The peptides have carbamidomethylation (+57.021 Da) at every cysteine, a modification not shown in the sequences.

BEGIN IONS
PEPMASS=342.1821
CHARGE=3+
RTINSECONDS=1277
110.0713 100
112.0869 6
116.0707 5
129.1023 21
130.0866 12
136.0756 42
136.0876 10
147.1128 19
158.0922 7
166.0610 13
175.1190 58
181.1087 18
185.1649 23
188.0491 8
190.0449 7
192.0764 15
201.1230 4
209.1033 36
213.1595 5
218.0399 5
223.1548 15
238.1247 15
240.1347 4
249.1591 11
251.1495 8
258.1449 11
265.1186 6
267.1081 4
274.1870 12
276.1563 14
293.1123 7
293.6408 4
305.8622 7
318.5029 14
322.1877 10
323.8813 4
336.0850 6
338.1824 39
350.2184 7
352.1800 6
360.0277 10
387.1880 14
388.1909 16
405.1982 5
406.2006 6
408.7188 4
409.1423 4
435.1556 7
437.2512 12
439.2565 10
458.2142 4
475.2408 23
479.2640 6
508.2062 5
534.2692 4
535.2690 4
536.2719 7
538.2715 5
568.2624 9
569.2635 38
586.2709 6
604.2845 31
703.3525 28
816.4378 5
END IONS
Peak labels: 175.1190 = y1; 338.1824 = y2; 475.2408 = y3; 238.1247 = y3^2+; 604.2845 = y4; 703.3525 = y5; 352.1800 = y5^2+; 816.4378 = y6; 408.7188 = y6^2+; 318.5029 = y7^3+; 209.1033 = b2; 322.1877 = b3; 158.0922 = y1-17; 458.2142 = y3-17; 586.2709 = y4-18; 293.6408 = y4-18^2+; 181.1087 = a2; 185.1649 = int(IV-28); 213.1595 = int(IV); 223.1548 = int(HI-28); 251.1495 = int(HI); 267.1081 = int(EH); 350.2184 = int(HIV); 479.2640 = int(HIVE); 110.0713 = Imm-H; 112.0869 = Imm-R-17; 136.0756 = Imm-Y
Top hit: AHIVEHYR [0.99]
Molecular formula: C46H69N15O12 | Theoretical neutral mass: 1023.5250 Da | Precursor error: -0.5 ppm | Bond coverage: 7 of 7 | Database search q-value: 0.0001 | Source protein: CHHC U11-48K-type domain-containing protein (A0A8R1WGS4) | Location: 21-28 | Residues the ladder does not order: none

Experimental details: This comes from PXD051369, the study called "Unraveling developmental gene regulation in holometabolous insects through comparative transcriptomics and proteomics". Source species: Bombyx mori. Sample details: material: whole animal; time: egg, freshly laid (white); stage: egg. Protease: trypsin. MS instrument: Orbitrap Exploris 480 | fragmentation: HCD.